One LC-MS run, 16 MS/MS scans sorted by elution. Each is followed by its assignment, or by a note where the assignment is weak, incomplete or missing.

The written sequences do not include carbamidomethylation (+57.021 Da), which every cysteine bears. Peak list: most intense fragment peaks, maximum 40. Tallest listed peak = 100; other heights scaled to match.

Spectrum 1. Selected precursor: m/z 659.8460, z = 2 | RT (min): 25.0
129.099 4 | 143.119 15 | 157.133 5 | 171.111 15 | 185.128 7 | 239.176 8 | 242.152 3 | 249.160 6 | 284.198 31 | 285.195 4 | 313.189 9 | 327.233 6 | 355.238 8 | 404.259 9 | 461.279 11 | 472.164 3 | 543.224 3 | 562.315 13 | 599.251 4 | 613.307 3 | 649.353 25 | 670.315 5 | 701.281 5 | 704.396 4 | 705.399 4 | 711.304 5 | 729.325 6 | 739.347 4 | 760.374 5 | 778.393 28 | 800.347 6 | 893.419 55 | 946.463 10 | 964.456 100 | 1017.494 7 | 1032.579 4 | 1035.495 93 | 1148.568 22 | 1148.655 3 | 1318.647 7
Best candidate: GILAADESTGSVAK (confidence 0.99)
Molecular formula: C55H95N15O22 | Share of listed intensity explained: 79% | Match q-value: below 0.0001
Fragment annotation: 461.279 = y5 | 562.315 = y6 | 649.353 = y7 | 778.393 = y8 | 893.419 = y9 | 964.456 = y10 | 1035.495 = y11 | 1148.568 = y12 | 171.111 = b2 | 284.198 = b3 | 355.238 = b4 | 760.374 = y8-H2O | 946.463 = y10-H2O | 1017.494 = y11-H2O | 143.119 = a2 | 157.133 = internal-LA-CO | 185.128 = internal-LA

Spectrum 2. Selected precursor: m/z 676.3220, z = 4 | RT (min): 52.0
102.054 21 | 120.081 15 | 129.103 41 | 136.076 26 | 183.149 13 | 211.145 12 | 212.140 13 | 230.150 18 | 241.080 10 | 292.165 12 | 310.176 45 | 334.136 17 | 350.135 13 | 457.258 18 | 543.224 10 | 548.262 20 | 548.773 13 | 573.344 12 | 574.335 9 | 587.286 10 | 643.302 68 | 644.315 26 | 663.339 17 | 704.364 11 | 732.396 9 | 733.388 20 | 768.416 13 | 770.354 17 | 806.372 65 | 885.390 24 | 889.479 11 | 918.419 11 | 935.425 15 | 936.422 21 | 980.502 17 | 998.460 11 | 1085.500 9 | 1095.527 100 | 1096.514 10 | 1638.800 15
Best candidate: TKPIWTRNPDDISNEEYGEFYK (confidence 0.90)
Molecular formula: C122H176N30O40 | Share of listed intensity explained: 45% | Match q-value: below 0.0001
Fragment annotation: 310.176 = y2 | 643.302 = y5 | 806.372 = y6 | 935.425 = y7 | 230.150 = b2 | 1638.800 = b14 | 129.103 = y1-H2O | 292.165 = y2-H2O | 212.140 = b2-H2O | 350.135 = internal-EYG | 768.416 = internal-PIWTRN | 102.054 = imm E | 120.081 = imm F | 136.076 = imm Y

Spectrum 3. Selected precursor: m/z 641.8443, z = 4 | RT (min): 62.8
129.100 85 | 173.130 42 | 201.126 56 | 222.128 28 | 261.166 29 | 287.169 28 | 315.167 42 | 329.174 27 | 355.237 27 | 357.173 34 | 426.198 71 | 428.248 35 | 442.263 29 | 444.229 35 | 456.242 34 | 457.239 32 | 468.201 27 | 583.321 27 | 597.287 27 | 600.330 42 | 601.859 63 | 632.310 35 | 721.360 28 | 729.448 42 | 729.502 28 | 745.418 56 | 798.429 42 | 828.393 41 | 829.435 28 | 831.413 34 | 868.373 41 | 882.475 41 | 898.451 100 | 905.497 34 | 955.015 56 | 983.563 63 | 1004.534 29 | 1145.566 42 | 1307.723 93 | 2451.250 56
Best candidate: ISGGLEVLAEKCPNLTHLNLSGNK (confidence 0.90)
Molecular formula: C110H186N32O36S | Share of listed intensity explained: 48% | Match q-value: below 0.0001
Fragment annotation: 745.418 = y7 | 882.475 = y8 | 1307.723 = y12 | 798.429 = y14 2+ | 898.451 = y16 2+ | 955.015 = y17 2+ | 1004.534 = y18 2+ | 2451.250 = y23 | 201.126 = b2 | 315.167 = b4 | 428.248 = b5 | 129.100 = y1-H2O | 173.130 = a2 | 287.169 = a4 | 357.173 = internal-GGLE | 442.263 = internal-LAEK

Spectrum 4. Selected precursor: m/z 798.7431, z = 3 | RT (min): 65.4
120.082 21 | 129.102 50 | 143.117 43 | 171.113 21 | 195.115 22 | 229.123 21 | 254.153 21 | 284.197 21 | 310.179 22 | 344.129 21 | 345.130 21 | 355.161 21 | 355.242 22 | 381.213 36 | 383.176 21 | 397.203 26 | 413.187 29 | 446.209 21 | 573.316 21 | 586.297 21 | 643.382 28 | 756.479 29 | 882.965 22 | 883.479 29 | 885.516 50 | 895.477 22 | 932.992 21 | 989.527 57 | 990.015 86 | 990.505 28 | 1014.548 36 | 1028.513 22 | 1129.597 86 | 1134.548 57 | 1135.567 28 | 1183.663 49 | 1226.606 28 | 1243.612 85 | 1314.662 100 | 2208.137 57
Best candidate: SVTEGGVELSNEERNLLSVAYK (confidence 0.60) or anything else (confidence 0.40)
Fragment annotation: 310.179 = y2 | 381.213 = y3 | 882.965 = y15 2+ | 989.527 = y18 2+ | 2208.137 = y20 | 129.102 = y1-H2O

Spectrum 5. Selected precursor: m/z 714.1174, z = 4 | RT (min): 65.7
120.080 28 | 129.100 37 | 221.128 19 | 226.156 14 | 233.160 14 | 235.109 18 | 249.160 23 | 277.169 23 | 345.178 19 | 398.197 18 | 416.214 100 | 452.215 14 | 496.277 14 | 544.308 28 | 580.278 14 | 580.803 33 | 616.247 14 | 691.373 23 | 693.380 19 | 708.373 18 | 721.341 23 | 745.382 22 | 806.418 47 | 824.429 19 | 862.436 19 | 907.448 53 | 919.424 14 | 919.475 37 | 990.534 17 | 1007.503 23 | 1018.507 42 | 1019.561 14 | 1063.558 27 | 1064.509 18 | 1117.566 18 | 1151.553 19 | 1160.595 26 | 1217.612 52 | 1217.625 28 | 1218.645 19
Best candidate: GFPTVLGHEGAGVVESVGPGVTDFKPGDK (confidence 0.90)
Molecular formula: C128H197N33O41 | Share of listed intensity explained: 44% | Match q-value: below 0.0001
Fragment annotation: 416.214 = y4 | 544.308 = y5 | 691.373 = y6 | 806.418 = y7 | 907.448 = y8 | 1063.558 = y10 | 1160.595 = y11 | 580.803 = y11 2+ | 1217.612 = y12 | 398.197 = y4-H2O | 226.156 = internal-KP | 120.080 = imm F

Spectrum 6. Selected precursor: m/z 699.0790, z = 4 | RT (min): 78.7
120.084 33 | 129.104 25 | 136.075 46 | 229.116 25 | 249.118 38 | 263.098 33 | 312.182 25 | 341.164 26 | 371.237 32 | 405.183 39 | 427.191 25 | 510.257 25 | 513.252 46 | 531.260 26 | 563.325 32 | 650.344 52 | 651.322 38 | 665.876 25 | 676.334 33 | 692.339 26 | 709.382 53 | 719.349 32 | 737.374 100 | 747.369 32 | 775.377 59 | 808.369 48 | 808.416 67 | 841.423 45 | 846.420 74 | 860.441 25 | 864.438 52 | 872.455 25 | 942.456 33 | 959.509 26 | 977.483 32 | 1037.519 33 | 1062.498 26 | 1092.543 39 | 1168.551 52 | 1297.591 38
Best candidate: EKLCYVALDFEQEMGTAASSSSLEK (confidence 0.90)
Molecular formula: C119H189N29O44S2 | Share of listed intensity explained: 60% | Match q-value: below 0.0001
Fragment annotation: 650.344 = y6 | 737.374 = y7 | 808.416 = y8 | 1037.519 = y11 | 1168.551 = y12 | 1297.591 = y13 | 371.237 = b3 | 531.260 = b4 | 864.438 = b7 | 1092.543 = b9 | 129.104 = y1-H2O | 719.349 = y7-H2O | 510.257 = y11-H2O 2+ | 513.252 = b4-H2O | 775.377 = b6-H2O | 846.420 = b7-H2O | 959.509 = b8-H2O | 676.334 = b11-NH3 2+ | 405.183 = internal-FEQ | 120.084 = imm F | 136.075 = imm Y

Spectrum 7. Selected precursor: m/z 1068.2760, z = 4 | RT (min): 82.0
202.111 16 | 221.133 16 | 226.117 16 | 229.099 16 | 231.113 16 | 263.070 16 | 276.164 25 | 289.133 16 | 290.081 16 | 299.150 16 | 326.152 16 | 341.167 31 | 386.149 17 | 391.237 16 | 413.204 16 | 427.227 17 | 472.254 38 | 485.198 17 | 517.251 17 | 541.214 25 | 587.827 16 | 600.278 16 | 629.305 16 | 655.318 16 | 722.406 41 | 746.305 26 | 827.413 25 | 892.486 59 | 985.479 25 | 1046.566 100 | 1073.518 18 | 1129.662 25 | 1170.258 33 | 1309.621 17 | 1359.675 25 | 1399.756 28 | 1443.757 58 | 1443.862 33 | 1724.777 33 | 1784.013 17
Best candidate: SNTGGQAFPQCVFDHWQILQGDPKDPATKPFQVVAETR (confidence 0.60) or anything else (confidence 0.40)
Fragment annotation: 276.164 = y2 | 1046.566 = y9 | 587.827 = y10 2+ | 722.406 = y13 2+ | 892.486 = y16 2+ | 746.305 = b8-NH3 | 386.149 = internal-PQC | 472.254 = internal-PFQV

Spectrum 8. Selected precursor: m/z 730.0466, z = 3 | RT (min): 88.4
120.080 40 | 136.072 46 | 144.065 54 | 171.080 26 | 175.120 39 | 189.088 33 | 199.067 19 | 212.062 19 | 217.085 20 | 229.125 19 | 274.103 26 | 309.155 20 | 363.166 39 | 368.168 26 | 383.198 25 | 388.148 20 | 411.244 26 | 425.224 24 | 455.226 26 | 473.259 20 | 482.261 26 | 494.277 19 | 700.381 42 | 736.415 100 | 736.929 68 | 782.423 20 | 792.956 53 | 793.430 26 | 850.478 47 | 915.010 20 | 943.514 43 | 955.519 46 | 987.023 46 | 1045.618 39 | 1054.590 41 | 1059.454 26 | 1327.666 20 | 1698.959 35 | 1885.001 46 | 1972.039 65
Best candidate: DTSGENIAESLVAEGLATVRR (confidence 0.90)
Molecular formula: C90H154N28O35 | Share of listed intensity explained: 38% | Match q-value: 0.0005
Fragment annotation: 175.120 = y1 | 736.415 = y14 2+ | 792.956 = y15 2+ | 1698.959 = y16 | 1885.001 = y18 | 1972.039 = y19 | 217.085 = b2 | 955.519 = y9-NH3 | 1054.590 = y10-NH3 | 189.088 = a2 | 274.103 = internal-SGE | 388.148 = internal-SGEN

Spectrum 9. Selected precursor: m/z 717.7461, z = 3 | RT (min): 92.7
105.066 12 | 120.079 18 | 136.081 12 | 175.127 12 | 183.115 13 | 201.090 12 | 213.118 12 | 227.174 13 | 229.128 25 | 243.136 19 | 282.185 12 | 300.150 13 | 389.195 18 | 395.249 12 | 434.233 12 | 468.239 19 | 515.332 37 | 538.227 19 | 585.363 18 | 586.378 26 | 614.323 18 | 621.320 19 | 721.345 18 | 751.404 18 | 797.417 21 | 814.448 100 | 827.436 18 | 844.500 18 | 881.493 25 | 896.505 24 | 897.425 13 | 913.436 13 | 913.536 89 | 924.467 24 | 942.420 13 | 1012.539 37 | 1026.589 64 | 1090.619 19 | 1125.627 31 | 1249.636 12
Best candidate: VGSLLGNSGLNLLVNNAGIVAR (confidence 0.90)
Molecular formula: C93H163N29O29 | Share of listed intensity explained: 50% | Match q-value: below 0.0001
Fragment annotation: 515.332 = y5 | 586.378 = y6 | 814.448 = y8 | 913.536 = y9 | 1026.589 = y10 | 1012.539 = b11 | 1125.627 = b12 | 229.128 = y2-NH3 | 797.417 = y8-NH3 | 896.505 = y9-NH3 | 227.174 = internal-LL

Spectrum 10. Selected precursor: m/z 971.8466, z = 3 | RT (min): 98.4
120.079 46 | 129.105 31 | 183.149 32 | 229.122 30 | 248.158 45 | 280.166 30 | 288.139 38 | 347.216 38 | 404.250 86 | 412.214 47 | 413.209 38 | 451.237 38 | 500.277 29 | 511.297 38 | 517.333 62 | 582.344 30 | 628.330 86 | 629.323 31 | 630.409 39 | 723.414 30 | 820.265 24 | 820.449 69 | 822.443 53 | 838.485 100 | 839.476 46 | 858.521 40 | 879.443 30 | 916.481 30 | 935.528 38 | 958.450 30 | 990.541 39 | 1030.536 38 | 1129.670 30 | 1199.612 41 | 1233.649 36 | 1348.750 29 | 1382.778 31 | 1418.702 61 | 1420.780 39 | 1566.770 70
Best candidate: EKLEQPIPISNVFGQDEMIDIIGVTK (confidence 0.90)
Molecular formula: C130H213N31O42S | Share of listed intensity explained: 39% | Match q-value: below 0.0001 | Protein: Large ribosomal subunit protein uL3 (LOC109064818, A0A8C1LZN8) | Protein's organism: Cyprinus carpio
Fragment annotation: 248.158 = y2 | 404.250 = y4 | 517.333 = y5 | 630.409 = y6 | 858.521 = y8 | 1233.649 = y11 | 1418.702 = y13 | 500.277 = b4 | 628.330 = b5 | 935.528 = b8 | 1348.750 = b12 | 820.449 = b7-H2O | 120.079 = imm F

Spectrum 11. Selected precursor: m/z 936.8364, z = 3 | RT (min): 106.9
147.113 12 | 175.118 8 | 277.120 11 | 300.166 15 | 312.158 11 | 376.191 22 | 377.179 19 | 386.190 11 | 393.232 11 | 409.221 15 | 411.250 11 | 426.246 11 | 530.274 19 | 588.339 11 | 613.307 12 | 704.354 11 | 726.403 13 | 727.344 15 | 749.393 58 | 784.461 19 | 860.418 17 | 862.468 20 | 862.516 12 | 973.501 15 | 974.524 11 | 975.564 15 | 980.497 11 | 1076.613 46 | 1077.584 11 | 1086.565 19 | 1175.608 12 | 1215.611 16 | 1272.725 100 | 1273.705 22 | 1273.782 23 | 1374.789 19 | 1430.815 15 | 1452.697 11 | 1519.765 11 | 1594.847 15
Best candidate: GTGKWTAISALEYGTPVTLIGEAVFAR (confidence 0.90)
Molecular formula: C129H202N32O38 | Share of listed intensity explained: 49% | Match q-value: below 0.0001
Fragment annotation: 175.118 = y1 | 393.232 = y3 | 749.393 = y7 | 862.468 = y8 | 975.564 = y9 | 1076.613 = y10 | 588.339 = y11 2+ | 1272.725 = y12 | 1430.815 = y14 | 530.274 = b5 | 973.501 = b10 | 376.191 = y3-NH3 | 613.307 = b6-H2O | 1519.765 = b15-NH3

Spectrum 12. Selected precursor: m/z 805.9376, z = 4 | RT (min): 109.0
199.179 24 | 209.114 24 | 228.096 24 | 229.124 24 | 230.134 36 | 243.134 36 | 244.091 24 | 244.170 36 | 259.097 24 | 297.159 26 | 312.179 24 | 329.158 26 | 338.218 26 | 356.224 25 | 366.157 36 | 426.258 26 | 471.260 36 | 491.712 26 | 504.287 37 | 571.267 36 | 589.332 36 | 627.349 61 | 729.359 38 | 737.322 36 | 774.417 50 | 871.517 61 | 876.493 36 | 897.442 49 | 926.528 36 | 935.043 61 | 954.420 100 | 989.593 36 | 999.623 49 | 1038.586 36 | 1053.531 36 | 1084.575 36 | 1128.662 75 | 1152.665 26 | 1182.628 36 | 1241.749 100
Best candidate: AHVTLGCSAGVEAVQTGLDLLEILALQKEGK (confidence 0.60) or anything else (confidence 0.40)
Fragment annotation: 589.332 = y5 | 999.623 = y9 | 1128.662 = y10 | 1241.749 = y11 | 935.043 = y17 2+ | 926.528 = y17-NH3 2+

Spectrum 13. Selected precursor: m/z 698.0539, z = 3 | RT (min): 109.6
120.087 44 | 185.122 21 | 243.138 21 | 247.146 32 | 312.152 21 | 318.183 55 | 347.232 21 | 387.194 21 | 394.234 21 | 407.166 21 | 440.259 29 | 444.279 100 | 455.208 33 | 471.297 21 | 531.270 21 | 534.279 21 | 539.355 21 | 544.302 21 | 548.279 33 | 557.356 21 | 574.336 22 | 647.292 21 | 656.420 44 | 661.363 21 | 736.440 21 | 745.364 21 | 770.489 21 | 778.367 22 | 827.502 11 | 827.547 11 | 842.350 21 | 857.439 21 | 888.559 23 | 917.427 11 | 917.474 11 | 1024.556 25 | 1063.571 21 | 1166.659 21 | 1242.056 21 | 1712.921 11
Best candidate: FVAMIVDASGGGAFIVLPLSK (confidence 0.90)
Molecular formula: C98H158N22O26S | Share of listed intensity explained: 29% | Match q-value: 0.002
Fragment annotation: 347.232 = y3 | 444.279 = y4 | 557.356 = y5 | 247.146 = b2 | 318.183 = b3 | 661.363 = b6 | 539.355 = y5-H2O | 544.302 = b5-H2O

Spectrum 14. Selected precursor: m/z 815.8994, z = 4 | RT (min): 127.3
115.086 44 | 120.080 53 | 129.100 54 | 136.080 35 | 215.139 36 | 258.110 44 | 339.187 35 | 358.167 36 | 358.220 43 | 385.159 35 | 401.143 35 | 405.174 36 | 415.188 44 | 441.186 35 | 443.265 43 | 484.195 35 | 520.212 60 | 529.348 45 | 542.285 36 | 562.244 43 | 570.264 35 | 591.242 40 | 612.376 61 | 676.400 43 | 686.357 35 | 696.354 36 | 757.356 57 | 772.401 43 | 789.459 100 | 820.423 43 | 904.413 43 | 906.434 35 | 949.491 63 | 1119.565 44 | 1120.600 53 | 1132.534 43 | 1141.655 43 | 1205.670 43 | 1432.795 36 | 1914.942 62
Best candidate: AAFDDAIAELDTLSEDSYKDSTLIM(ox)QLLR (confidence 0.90)
Molecular formula: C141H226N34O52S | Share of listed intensity explained: 38% | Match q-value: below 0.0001
Fragment annotation: 529.348 = y4 | 789.459 = y6 | 1205.670 = y10 | 1914.942 = y16 | 405.174 = b4 | 520.212 = b5 | 591.242 = b6 | 904.413 = b9 | 1132.534 = b11 | 443.265 = y7-NH3 2+ | 757.356 = b8-H2O | 115.086 = a2 | 120.080 = imm F

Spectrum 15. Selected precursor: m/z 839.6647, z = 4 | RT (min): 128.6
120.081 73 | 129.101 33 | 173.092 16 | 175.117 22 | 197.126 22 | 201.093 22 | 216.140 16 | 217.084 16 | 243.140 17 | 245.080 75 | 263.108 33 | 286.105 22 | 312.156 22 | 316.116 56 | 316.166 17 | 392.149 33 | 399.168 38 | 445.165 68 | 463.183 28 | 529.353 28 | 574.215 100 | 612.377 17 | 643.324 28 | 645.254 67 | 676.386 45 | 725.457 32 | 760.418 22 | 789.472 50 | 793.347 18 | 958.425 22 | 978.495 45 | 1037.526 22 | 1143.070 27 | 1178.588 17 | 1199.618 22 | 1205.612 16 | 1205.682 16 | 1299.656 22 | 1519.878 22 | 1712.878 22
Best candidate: (pyro)-QAFDEAIAELDTLNEESYKDSTLIM(ox)QLLR (confidence 0.90)
Molecular formula: C146H231N35O53S | Share of listed intensity explained: 64% | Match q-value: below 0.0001
Fragment annotation: 175.117 = y1 | 529.353 = y4 | 676.386 = y5 | 789.472 = y6 | 1712.878 = y14 | 978.495 = y16 2+ | 1143.070 = y19 2+ | 1199.618 = y20 2+ | 1299.656 = y22 2+ | 445.165 = b4 | 574.215 = b5 | 645.254 = b6 | 958.425 = b9 | 217.084 = internal-DT | 245.080 = internal-DE | 316.116 = internal-DEA | 392.149 = internal-FDE | 463.183 = internal-AFDE | 120.081 = imm F

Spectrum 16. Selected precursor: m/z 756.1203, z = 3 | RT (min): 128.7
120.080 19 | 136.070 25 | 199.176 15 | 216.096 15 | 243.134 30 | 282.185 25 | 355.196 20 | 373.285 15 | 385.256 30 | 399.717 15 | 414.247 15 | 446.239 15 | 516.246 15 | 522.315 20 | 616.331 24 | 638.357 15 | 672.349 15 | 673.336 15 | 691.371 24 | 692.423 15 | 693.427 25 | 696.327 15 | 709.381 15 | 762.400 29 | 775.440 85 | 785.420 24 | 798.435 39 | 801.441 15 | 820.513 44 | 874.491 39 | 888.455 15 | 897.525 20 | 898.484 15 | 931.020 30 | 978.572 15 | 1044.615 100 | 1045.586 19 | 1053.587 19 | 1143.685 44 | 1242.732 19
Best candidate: IIPAIATTTAAVVGLVCLELLK (confidence 0.90)
Molecular formula: C104H184N24O29S | Share of listed intensity explained: 32% | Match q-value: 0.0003
Fragment annotation: 373.285 = y3 | 775.440 = y6 | 874.491 = y7 | 1044.615 = y9 | 1143.685 = y10 | 1242.732 = y11 | 516.246 = internal-CLEL

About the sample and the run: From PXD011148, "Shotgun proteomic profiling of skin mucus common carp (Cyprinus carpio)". organism=Cyprinus carpio. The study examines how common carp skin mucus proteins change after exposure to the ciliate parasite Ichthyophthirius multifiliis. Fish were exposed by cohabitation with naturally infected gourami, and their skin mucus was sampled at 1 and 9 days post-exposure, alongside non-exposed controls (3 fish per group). The sample: material: skin mucus; treatment: Ichthyophthirius multifiliis exposure by cohabitation; time: 1 day post-exposure; group: exposed 1 day. The proteins underwent trypsin digestion. The data come from TripleTOF 5600.